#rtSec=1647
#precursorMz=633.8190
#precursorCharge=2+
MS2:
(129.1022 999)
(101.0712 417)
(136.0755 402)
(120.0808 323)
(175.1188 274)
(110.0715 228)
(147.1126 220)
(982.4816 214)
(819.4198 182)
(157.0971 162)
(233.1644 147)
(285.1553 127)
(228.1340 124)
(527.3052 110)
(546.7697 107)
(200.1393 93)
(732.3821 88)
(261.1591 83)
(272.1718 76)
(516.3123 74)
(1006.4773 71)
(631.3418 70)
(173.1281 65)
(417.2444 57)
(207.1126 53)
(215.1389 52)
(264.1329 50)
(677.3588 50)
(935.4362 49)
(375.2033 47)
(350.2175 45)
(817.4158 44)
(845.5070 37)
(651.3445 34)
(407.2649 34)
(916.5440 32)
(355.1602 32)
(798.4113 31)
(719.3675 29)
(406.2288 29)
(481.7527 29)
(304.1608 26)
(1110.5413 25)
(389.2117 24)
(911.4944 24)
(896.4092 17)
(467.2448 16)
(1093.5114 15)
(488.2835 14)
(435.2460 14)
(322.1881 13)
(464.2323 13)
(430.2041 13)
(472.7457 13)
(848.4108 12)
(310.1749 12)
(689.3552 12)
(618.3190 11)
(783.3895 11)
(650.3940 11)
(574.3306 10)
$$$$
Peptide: GVQYSTDVIER, 0.99
Precursor mass error: -1.4 ppm | Backbone bonds with an ion: 9 of 10 | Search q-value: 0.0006 | Residues whose order the peaks leave open: G1-V2
What each peak is: 101.0712 [imm(Q)], 129.1022 [a2+], 136.0755 [imm(Y)], 157.0971 [b2+], 175.1188 [y1+], 200.1393 [internal VQ-CO], 228.1340 [internal VQ], 285.1553 [b3+], 304.1608 [y2+], 417.2444 [y3+], 430.2041 [b4-H2O+], 516.3123 [y4+], 546.7697 [y9-H2O++], 631.3418 [y5+], 732.3821 [y6+], 819.4198 [y7+], 982.4816 [y8+], 1093.5114 [y9-NH3+], 1110.5413 [y9+]

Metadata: The digesting enzyme was trypsin. Acquisition instrument: Q Exactive HF.